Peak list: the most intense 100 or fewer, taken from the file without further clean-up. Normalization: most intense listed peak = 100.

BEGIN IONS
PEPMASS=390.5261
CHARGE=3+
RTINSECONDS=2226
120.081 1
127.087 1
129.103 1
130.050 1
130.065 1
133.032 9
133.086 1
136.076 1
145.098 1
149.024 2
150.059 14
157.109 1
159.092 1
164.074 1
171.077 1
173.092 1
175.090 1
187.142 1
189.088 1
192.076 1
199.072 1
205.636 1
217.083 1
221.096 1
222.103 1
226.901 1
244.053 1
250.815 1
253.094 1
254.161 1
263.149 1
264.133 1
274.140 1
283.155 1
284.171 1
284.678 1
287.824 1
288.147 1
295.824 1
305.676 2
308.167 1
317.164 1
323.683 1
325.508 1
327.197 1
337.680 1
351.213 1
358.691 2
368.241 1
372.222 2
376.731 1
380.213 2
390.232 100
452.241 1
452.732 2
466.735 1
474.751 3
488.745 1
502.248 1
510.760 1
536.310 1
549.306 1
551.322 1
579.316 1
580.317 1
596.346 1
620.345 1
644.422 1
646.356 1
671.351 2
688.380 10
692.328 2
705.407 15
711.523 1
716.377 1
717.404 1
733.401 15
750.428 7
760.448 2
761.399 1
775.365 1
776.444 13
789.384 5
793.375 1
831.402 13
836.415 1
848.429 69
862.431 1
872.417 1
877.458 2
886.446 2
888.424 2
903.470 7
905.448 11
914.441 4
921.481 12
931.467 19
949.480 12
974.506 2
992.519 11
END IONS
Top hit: RPRWHDTAM
Estimated confidence: near certain
Error: +0.4 ppm
Explained intensity: 45%
Cleavages seen: 7 of 8
Protein match: Protein LMBR1L (LMBR1L, Q6UX01)
Position in protein: 381-389
Organism: Homo sapiens
Assignments:
150.059 → y1
221.096 → y2
254.161 → b2
205.636 → b3^2+
596.346 → b4
733.401 → b5
848.429 → b6
949.480 → b7
510.760 → b8^2+
579.316 → b4-NH3
716.377 → b5-NH3
358.691 → b5-NH3^2+
831.402 → b6-NH3
931.467 → b7-H2O
502.248 → b8-NH3^2+
705.407 → a5
921.481 → a7
145.098 → int. TA-CO
173.092 → int. TA
189.088 → int. DT-CO
199.072 → int. DT-H2O
217.083 → int. DT
253.094 → int. HD
692.328 → int. PRWHD
793.375 → int. PRWHDT
159.092 → W immonium
580.317 → b4-NH3 13C

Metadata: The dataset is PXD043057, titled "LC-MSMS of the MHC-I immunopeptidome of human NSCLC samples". This one is from Homo sapiens. Sample details: material: lung tumor tissue; clinical group: non-small cell lung carcinoma; extract: MHC class I immunoprecipitation (W6/32), eluted peptides. The peptides were not produced by a protease digestion step. Instrument = orbitrap.